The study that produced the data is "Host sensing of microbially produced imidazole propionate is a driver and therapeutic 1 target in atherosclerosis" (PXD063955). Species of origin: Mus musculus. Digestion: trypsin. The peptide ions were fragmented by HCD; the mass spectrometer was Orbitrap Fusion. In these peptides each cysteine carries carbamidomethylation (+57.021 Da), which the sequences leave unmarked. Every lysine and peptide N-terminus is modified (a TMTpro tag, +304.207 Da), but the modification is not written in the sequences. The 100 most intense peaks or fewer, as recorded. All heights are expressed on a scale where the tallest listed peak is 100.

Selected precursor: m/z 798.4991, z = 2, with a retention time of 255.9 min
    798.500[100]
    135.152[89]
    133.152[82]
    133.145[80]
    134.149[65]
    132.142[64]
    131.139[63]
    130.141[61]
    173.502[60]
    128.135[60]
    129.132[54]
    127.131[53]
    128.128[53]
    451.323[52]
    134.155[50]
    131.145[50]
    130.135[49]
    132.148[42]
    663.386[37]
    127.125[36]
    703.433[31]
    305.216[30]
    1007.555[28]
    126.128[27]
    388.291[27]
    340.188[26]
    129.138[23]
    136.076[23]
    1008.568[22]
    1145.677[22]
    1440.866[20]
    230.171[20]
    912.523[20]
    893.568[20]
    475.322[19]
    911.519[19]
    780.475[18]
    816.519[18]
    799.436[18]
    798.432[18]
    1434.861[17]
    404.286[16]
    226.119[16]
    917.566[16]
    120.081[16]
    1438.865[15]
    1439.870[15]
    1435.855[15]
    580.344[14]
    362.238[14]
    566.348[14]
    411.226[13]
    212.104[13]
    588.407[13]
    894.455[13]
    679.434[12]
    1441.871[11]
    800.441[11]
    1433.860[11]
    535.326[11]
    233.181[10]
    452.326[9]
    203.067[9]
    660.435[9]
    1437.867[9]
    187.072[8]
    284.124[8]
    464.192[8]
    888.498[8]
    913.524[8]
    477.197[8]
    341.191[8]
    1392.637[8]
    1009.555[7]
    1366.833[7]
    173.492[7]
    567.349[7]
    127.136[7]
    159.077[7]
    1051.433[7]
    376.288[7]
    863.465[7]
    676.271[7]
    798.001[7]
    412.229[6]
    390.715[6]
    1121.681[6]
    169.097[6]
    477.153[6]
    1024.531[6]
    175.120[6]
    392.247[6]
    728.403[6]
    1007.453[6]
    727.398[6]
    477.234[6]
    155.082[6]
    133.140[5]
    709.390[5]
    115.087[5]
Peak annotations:
ion	m/z
reporter	126.128
reporter	127.125
reporter	127.131
reporter	127.136
reporter	128.128
reporter	128.135
reporter	129.132
reporter	129.138
reporter	130.135
reporter	130.141
reporter	131.139
reporter	131.145
reporter	132.142
reporter	132.148
reporter	133.140
reporter	133.145
reporter	133.152
reporter	134.149
reporter	134.155
reporter	135.152
tag ion	305.216
b1	362.238
y1	451.323
y1 13C	452.326
b2	475.322
y2	566.348
y2 13C	567.349
b3	588.407
y3	679.434
b4	703.433
y4	780.475
parent(2+)	798.500
b5	816.519
y5	893.568
b6	917.566
y7	1121.681
b8	1145.677
Matches:
#1 GLIDLTLDK | 99%
PTMs: only the fixed ones
Calculated mass: 1594.9791 Da
Precursor mass error: +2.8 ppm
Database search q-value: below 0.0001
Protein: Interferon-related developmental regulator 1 (Ifrd1, P19182)
Position in protein: 84-92
Taxon: Mus musculus
Precursor neutral mass: 1594.984 Da
Probably mixed in: VMQPQILEVNFNPDCER [z=3] - y1 175.120, y3 464.192, b2 535.326, b3 663.386, y5 676.271, b5 888.498, y8 1051.433